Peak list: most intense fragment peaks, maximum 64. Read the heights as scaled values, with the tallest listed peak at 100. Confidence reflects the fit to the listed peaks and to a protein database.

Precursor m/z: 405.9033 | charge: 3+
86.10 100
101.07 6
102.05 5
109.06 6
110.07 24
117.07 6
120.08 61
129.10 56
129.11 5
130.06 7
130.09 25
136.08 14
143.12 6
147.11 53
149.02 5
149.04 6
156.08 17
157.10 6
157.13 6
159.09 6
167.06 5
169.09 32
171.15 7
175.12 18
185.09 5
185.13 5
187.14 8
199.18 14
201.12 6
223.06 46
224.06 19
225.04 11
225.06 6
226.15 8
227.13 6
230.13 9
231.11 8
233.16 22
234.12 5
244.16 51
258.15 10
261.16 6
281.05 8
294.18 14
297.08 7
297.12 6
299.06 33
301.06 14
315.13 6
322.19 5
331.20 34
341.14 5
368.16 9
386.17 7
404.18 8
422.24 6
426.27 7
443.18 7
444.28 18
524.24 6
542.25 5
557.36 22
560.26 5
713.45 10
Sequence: SGSTAVGVLISPK (confidence 0.99)
Elemental formula: C53H94N14O18; Calculated mass: 1214.6871 Da; Precursor error: +0.8 ppm; Share of listed intensity explained: 44%; Bond coverage: 8 of 12; From protein: Protein phosphatase 1B (PPM1B, A0A8C0N3R5); Position in protein: 130-142; Precursor neutral mass: 1214.688 Da
Labelled peaks: Imm-L/I at 86.10 | y1-H2O at 129.10 | y1 at 147.11 | y2 at 244.16 | y3 at 331.20 | y1-NH3 at 130.09 | y5 at 557.36 | y4 at 444.28 | y7 at 713.45 | y2-H2O at 226.15 | b5 at 404.18 | y4-H2O at 426.27 | b5-H2O at 386.17 | b4-H2O at 315.13 | y3-H2O++ at 157.10 | a2 at 117.07 | b7 at 560.26 | b7-H2O at 542.25

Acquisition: Organism of origin: Canis lupus familiaris. The study asks how oncogenic hepatocytes trigger cell competition through FGF21, and whether S-nitrosylation of ASK1 drives this. This proteomics run maps S-nitrosylated cysteines on FLAG-tagged canine ASK1 from MDCK cells after tetracycline-induced Scrib knockdown. Sample conditions: strain: MDCK; material: cells; genotype: FLAG-tagged ASK1 stable expression with tetracycline-inducible Scrib shRNA; extract: biotin switch, anti-FLAG immunoprecipitation of ASK1, trypsin digest. Protein cleavage by trypsin. The experiment used Q Exactive as its mass spectrometer.